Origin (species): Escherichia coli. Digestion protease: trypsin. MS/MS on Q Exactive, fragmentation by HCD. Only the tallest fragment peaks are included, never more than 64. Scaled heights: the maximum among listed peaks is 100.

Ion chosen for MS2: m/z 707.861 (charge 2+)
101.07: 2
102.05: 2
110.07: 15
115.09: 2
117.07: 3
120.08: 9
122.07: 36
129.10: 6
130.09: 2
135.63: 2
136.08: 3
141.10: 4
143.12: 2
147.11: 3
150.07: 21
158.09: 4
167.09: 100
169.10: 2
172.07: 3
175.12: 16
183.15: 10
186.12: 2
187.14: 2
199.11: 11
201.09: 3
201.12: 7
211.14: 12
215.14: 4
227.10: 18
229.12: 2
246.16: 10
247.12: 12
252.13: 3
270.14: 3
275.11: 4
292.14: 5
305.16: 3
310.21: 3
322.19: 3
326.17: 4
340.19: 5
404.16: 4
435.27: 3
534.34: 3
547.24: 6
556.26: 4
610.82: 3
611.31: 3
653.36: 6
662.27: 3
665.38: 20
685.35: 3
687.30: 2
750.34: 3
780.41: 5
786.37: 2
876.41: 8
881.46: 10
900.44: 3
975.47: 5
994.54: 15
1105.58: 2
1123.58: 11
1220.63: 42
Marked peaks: 175.12 y1, 322.19 y2, 435.27 y3, 534.34 y4, 665.38 y5, 780.41 y6, 881.46 y7, 994.54 y8, 1123.58 y9, 1220.63 y10, 610.82 y10++, 292.14 b2, 750.34 b6, 158.09 y1-NH3, 305.16 y2-NH3, 1105.58 y9-H2O, 167.09 a1, 187.14 int. LT-CO, 199.11 int. PE-CO, 215.14 int. LT, 227.10 int. PE, 340.19 int. PEL, 556.26 int. PELTD, 687.30 int. PELTDM, 102.05 imm(E), 110.07 imm(H), 120.08 imm(F)
Candidate: (cam)-HPELTDMVIFR
Estimated probability: 75%
Lower-ranked matches: H(cam)PELTDMVIFR, 15%
From protein: Isocitrate dehydrogenase [NADP] (icd, P08200)
Residues: 143-153
Organism: Escherichia coli